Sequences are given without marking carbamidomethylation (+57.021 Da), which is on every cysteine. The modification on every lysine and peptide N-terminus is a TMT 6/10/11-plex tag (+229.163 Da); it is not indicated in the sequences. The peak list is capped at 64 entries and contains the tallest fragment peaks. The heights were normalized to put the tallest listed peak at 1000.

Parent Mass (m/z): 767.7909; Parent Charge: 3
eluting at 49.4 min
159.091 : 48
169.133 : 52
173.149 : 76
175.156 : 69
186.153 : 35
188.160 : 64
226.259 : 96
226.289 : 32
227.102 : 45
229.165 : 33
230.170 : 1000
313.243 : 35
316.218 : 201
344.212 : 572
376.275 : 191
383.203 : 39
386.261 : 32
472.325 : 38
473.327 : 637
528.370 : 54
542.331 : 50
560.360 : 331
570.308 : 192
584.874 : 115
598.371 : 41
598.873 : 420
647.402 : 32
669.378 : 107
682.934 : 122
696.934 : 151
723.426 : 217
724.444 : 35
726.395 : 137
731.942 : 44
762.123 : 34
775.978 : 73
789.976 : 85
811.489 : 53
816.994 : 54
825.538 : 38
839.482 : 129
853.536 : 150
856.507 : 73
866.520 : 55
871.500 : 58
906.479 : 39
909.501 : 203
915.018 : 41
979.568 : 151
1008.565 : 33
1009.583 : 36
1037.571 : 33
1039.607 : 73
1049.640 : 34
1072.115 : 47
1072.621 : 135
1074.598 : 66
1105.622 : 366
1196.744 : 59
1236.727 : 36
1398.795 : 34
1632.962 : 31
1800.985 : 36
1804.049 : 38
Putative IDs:
  NPEVGLKPVWYSPK	99%
Modifications: only the fixed ones; Chemical formula: C101[13C]12H176N21[15N]3O26; Calculated mass: 2300.3501 Da; Precursor mass error: +0.3 ppm; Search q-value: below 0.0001; Source protein: Bifunctional glutamate/proline--tRNA ligase (EPRS1, P07814); Order taken from the database: P2-E3
Ion assignments:
159.091 : 48 (W immonium)
169.133 : 52 (unknown)
173.149 : 76 (unknown)
175.156 : 69 (unknown)
186.153 : 35 (unknown)
188.160 : 64 (unknown)
226.259 : 96 (unknown)
226.289 : 32 (unknown)
227.102 : 45 (internal PE)
229.165 : 33 (unknown)
230.170 : 1000 (intact tag)
313.243 : 35 (unknown)
316.218 : 201 (a(1))
344.212 : 572 (b(1))
376.275 : 191 (y(1))
383.203 : 39 (unknown)
386.261 : 32 (unknown)
472.325 : 38 (unknown)
473.327 : 637 (y(2))
528.370 : 54 (internal GLK)
542.331 : 50 (unknown)
560.360 : 331 (y(3))
570.308 : 192 (b(3))
584.874 : 115 (unknown)
598.371 : 41 (unknown)
598.873 : 420 (b(7)^2+)
647.402 : 32 (b(8)^2+)
669.378 : 107 (b(4))
682.934 : 122 (unknown)
696.934 : 151 (b(9)^2+)
723.426 : 217 (y(4))
724.444 : 35 (unknown)
726.395 : 137 (b(5))
731.942 : 44 (y(8)^2+)
762.123 : 34 (p-NH3^3+)
775.978 : 73 (unknown)
789.976 : 85 (b(10)^2+)
811.489 : 53 (a(6))
816.994 : 54 (y(10)^2+)
825.538 : 38 (unknown)
839.482 : 129 (b(6))
853.536 : 150 (internal PEVGLK)
856.507 : 73 (unknown)
866.520 : 55 (y(11)^2+)
871.500 : 58 (b(11)^2+)
906.479 : 39 (unknown)
909.501 : 203 (y(5))
915.018 : 41 (b(12)^2+)
979.568 : 151 (y(13)^2+)
1008.565 : 33 (y(6))
1009.583 : 36 (unknown)
1037.571 : 33 (unknown)
1039.607 : 73 (unknown)
1049.640 : 34 (unknown)
1072.115 : 47 (unknown)
1072.621 : 135 (unknown)
1074.598 : 66 (unknown)
1105.622 : 366 (y(7))
1196.744 : 59 (b(7))
1236.727 : 36 (unknown)
1398.795 : 34 (unknown)
1632.962 : 31 (unknown)
1800.985 : 36 (unknown)
1804.049 : 38 (unknown)

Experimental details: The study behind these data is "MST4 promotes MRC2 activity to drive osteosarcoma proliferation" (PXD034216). Derived from Homo sapiens. The digest was prepared with trypsin. Setup: Orbitrap Fusion, HCD.